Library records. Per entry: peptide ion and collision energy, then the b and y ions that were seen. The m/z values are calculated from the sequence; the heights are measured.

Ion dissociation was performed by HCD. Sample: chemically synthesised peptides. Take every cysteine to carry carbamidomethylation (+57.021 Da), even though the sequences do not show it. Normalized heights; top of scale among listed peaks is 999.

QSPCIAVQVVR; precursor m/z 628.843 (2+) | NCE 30
* 175.119;88 "y1"
* 216.098;121 "b2"
* 274.187;26 "y2"
* 313.151;40 "b3"
* 373.256;51 "y3"
* 501.314;155 "y4"
* 521.297;999 "y9++"
* 564.813;46 "y10++"
* 600.383;190 "y5"
* 671.420;565 "y6"
* 784.504;295 "y7"
* 944.535;139 "y8"
* 1041.587;636 "y9"

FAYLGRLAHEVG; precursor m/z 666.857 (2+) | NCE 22
* 219.113;62 "b2"
* 304.150;37 "y3"
* 382.176;70 "b3"
* 441.209;128 "y4"
* 495.260;29 "b4"
* 515.285;117 "b9++"
* 557.804;156 "y10++"
* 579.806;999 "b10++"
* 593.322;33 "y11++"
* 629.341;895 "b11++"
* 821.467;39 "b7"
* 838.453;133 "y8"
* 892.504;146 "b8"
* 951.537;85 "y9"
* 1029.563;118 "b9"
* 1114.600;54 "y10"
* 1158.605;29 "b10"

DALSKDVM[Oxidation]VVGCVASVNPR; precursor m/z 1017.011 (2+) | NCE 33
* 175.119;74 "y1"
* 187.071;118 "b2"
* 272.172;198 "y2"
* 300.155;203 "b3"
* 386.215;183 "y3"
* 387.187;130 "b4"
* 485.283;76 "y4"
* 515.282;63 "b5"
* 572.315;192 "y5"
* 630.309;378 "b6"
* 643.352;174 "y6"
* 729.378;234 "b7"
* 742.421;113 "y7"
* 823.921;136 "y15++"
* 824.408;114 "b16++"
* 867.437;176 "y16++"
* 876.413;76 "b8"
* 902.451;162 "y8"
* 923.979;50 "y17++"
* 959.473;999 "y9"
* 975.482;84 "b9"
* 1058.541;701 "y10"
* 1074.550;71 "b10"
* 1157.609;318 "y11"
* 1304.645;194 "y12"
* 1518.740;128 "y14"

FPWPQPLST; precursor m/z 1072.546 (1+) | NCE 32
* 120.066;10 "y1"
* 207.098;35 "y2"
* 245.128;174 "b2"
* 320.182;21 "y3"
* 417.234;999 "y4"
* 431.208;298 "b3"
* 528.261;102 "b4"
* 545.293;178 "y5"
* 642.346;593 "y6"
* 656.319;314 "b5"
* 828.425;233 "y7"
* 866.456;60 "b7"
* 925.478;60 "y8"
* 953.488;25 "b8"

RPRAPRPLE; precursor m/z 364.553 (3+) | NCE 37
* 148.060;566 "y1"
* 205.635;717 "b3++"
* 241.153;356 "b4++"
* 254.161;788 "b2"
* 261.145;179 "y2"
* 289.680;226 "b5++"
* 358.197;236 "y3"
* 367.730;41 "b6++"
* 416.257;81 "b7++"
* 419.748;55 "y7++"
* 468.275;999 "y8++"
* 514.298;102 "y4"
* 578.352;185 "b5"
* 611.351;600 "y5"
* 682.388;545 "y6"

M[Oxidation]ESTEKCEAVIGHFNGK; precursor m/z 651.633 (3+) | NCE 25
* 147.113;58 "y1"
* 204.134;66 "y2"
* 277.085;300 "b2"
* 330.167;229 "y6++"
* 386.709;320 "y7++"
* 465.246;106 "y4"
* 471.761;94 "y9++"
* 506.192;246 "b8++"
* 541.710;930 "b9++"
* 591.244;497 "b10++"
* 602.305;253 "y5"
* 616.298;194 "y11++"
* 659.326;889 "y6"
* 772.410;999 "y7"
* 795.391;322 "y14++"
* 838.907;914 "y15++"
* 871.478;139 "y8"
* 875.382;110 "b15++"
* 903.428;268 "y16++"
* 1082.413;376 "b9"
* 1181.481;317 "b10"

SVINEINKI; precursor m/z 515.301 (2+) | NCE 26
* 132.102;152 "y1"
* 187.108;621 "b2"
* 260.197;84 "y2"
* 300.192;111 "b3"
* 374.240;140 "y3"
* 422.250;226 "y7++"
* 487.324;130 "y4"
* 543.277;92 "b5"
* 616.366;216 "y5"
* 656.361;42 "b6"
* 730.409;700 "y6"
* 843.493;999 "y7"
* 898.499;61 "b8"

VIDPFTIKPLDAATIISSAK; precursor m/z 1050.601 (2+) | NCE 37
* 147.113;286 "y1"
* 213.160;194 "b2"
* 218.150;219 "y2"
* 305.182;286 "y3"
* 392.214;640 "y4"
* 505.298;356 "y5"
* 618.382;164 "y6"
* 657.885;89 "y13++"
* 673.356;202 "b6"
* 719.430;146 "y7"
* 786.440;114 "b7"
* 861.504;199 "y9"
* 887.011;79 "y17++"
* 976.531;158 "y10"
* 1186.668;999 "y12"
* 1314.763;239 "y13"

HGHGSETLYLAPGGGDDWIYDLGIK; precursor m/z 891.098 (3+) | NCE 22
* 147.113;29 "y1"
* 260.197;12 "y2"
* 317.218;24 "y3"
* 410.191;75 "b8++"
* 430.302;26 "y4"
* 491.723;392 "b9++"
* 545.329;15 "y5"
* 548.265;540 "b10++"
* 583.783;531 "b11++"
* 632.309;29 "b12++"
* 689.331;22 "b14++"
* 708.393;33 "y6"
* 753.367;999 "y14++"
* 788.886;168 "y15++"
* 819.374;85 "b8"
* 821.477;23 "y7"
* 832.869;17 "b17++"
* 845.428;20 "y16++"
* 925.908;16 "b18++"
* 982.438;133 "b9"
* 982.450;133 "b19++"
* 1007.556;21 "y8"
* 1095.522;87 "b10"
* 1122.583;18 "y9"
* 1166.559;331 "b11"
* 1178.037;22 "b22++"
* 1294.631;23 "y11"
* 1351.653;18 "y12"
* 1408.674;27 "y13"
* 1505.727;332 "y14"
* 1576.764;34 "y15"

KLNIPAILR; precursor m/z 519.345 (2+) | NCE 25
* 175.119;55 "y1"
* 242.186;115 "b2"
* 285.192;11 "y5++"
* 288.203;16 "y2"
* 356.229;58 "b3"
* 455.298;17 "y8++"
* 469.313;278 "b4"
* 472.324;28 "y4"
* 569.377;999 "y5"
* 637.403;13 "b6"
* 682.461;142 "y6"
* 750.487;30 "b7"
* 796.504;795 "y7"
* 863.571;49 "b8"
* 909.588;569 "y8"

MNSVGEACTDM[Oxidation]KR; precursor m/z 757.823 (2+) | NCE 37
* 175.119;358 "y1"
* 246.091;999 "b2"
* 303.214;113 "y2"
* 333.123;772 "b3"
* 449.199;209 "y7++"
* 450.249;251 "y3"
* 542.232;160 "y9++"
* 666.324;205 "y5"
* 826.355;367 "y6"
* 897.392;462 "y7"
* 1026.434;155 "y8"
* 1083.456;764 "y9"
* 1182.524;127 "y10"
* 1269.556;112 "y11"

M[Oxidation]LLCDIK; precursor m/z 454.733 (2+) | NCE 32
* 147.113;645 "y1"
* 260.197;861 "y2"
* 261.127;344 "b2"
* 324.673;55 "y5++"
* 374.211;244 "b3"
* 375.224;297 "y3"
* 535.254;695 "y4"
* 648.339;999 "y5"
* 761.423;261 "y6"

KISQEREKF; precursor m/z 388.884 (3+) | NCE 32
* 166.086;600 "y1"
* 242.186;45 "b2"
* 290.166;12 "y4++"
* 294.181;96 "y2"
* 329.218;32 "b3"
* 418.717;111 "y6++"
* 423.224;29 "y3"
* 436.235;106 "b7++"
* 462.233;952 "y7++"
* 500.283;72 "b8++"
* 518.775;530 "y8++"
* 579.325;153 "y4"
* 708.367;424 "y5"
* 836.426;341 "y6"
* 871.463;292 "b7"
* 923.458;999 "y7"

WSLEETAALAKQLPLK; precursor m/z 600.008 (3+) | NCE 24
* 147.113;56 "y1"
* 274.119;270 "b2"
* 357.250;61 "y3"
* 491.326;28 "y9++"
* 526.845;70 "y10++"
* 577.369;186 "y11++"
* 598.392;40 "y5"
* 641.890;316 "y12++"
* 706.411;515 "y13++"
* 762.953;999 "y14++"
* 769.914;26 "b14++"
* 806.469;796 "y15++"
* 826.456;85 "b15++"
* 910.608;38 "y8"